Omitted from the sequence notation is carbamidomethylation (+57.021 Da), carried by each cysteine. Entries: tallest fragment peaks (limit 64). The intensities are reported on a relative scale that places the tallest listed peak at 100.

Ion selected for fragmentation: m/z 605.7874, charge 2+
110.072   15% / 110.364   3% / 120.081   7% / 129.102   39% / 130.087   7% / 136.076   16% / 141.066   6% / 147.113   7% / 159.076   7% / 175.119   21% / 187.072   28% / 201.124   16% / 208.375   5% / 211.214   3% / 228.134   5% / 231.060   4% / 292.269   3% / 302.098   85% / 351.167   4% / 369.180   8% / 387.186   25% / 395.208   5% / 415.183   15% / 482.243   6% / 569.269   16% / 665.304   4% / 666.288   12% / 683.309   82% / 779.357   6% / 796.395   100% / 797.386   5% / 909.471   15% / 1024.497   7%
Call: ADDIINSSGYR
Confidence in the match: 99%
Modifications: none
Precursor mass error: -1.9 ppm
Intensity explained: 76%
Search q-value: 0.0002
Protein: Acyl-coenzyme A synthetase ACSM2B, mitochondrial (ACSM2B, Q68CK6)
Organism: Homo sapiens
Precursor neutral mass: 1209.560 Da
Fragment assignments: 796.40 = y7+ | 302.10 = b3+ | 683.31 = y6+ | 187.07 = b2+ | 387.19 = a4+ | 175.12 = y1+ | 136.08 = imm. Y | 569.27 = y5+ | 415.18 = b4+ | 909.47 = y8+ | 666.29 = y6-NH3+ | 1024.50 = y9+ | 159.08 = a2+ | 395.21 = y3+ | 228.13 = internal IN | 665.30 = y6-H2O+ | 231.06 = internal DD

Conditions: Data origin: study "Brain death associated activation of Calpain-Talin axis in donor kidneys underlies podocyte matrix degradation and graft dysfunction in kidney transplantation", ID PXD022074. The specimen is from Homo sapiens. Biopsies homogenised in RIPA with inhibitors; pools of five per outcome separated by SDS-PAGE, lanes cut into horizontal slices, in-gel reduction, alkylation and trypsin digestion; nano-UHPLC-MS/MS on Q Exactive HF, label-free. Conditions of this sample: run type: fraction series; material: kidney cortex biopsy, pooled; fraction: gel slice 15. The protein sample was treated with trypsin for digestion. The mass spectrometer used for acquisition was Q Exactive HF.